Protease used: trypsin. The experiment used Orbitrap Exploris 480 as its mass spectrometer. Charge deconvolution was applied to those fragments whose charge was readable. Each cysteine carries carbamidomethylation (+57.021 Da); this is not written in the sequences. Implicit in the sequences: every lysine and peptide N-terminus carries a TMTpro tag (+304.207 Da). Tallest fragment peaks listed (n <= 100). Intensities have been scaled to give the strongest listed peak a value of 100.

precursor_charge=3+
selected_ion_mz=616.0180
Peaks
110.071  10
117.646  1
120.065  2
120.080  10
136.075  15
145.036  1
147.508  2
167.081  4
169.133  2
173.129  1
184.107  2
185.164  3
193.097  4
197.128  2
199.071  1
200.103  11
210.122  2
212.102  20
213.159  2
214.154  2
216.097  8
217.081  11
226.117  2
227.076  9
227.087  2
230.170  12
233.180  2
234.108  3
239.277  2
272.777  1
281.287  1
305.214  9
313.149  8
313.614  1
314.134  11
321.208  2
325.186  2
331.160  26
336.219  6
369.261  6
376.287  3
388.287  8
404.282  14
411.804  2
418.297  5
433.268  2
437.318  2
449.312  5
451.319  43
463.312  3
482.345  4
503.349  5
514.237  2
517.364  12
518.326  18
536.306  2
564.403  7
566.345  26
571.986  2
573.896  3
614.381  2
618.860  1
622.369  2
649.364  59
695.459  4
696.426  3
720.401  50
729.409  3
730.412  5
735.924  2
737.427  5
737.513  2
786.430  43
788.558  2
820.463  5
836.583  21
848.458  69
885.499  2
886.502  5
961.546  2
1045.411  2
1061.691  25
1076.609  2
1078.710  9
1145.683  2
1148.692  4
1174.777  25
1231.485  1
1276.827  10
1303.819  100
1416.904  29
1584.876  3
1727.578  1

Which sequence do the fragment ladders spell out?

In neutral form, the 3+ precursor at m/z 616.0180 has a mass of 1845.032 Da.

y ions, from the C-terminus, starting at water plus a proton (19.018):
y1 451.319: +432.301 = K(+304.21)
y2 566.345: +115.026 = D
y3 729.409: +163.064 = Y
y4 786.430: +57.021 = G
y5 885.499: +99.069 = V
From the last y ion to the whole peptide (MH+): 960.54 = an unresolved gap

b ladder as read from the N-terminus, with a proton (1.007) as the base:
b1 404.282: +403.275 = V with the terminal +304.21
b 518.326: +114.044 = possibly N, or G + G
b 649.364: +131.038 = M
b 720.401: +71.037 = A
b 848.458: +128.057 = Q
b 961.546: +113.088 = L/I

What the steps support is V{114.044}MAQLVGYDK; they leave the rest open. Leu and Ile weigh the same, so both are written L.

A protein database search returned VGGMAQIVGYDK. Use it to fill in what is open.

- GG: calculated 114.043, observed 114.044
Its calculated mass is 1845.032 Da, and the precursor gives 1845.032.

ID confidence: near certain
Peak annotations: [(848.458, "b6"), (649.364, "b4"), (720.401, "b5"), (451.319, "y1"), (786.430, "y4"), (566.345, "y2"), (518.326, "b3"), (136.075, "immonium Y"), (404.282, "b1"), (305.214, "whole tag"), (820.463, "a6"), (729.409, "y3"), (376.287, "a1"), (885.499, "y5"), (961.546, "b7")]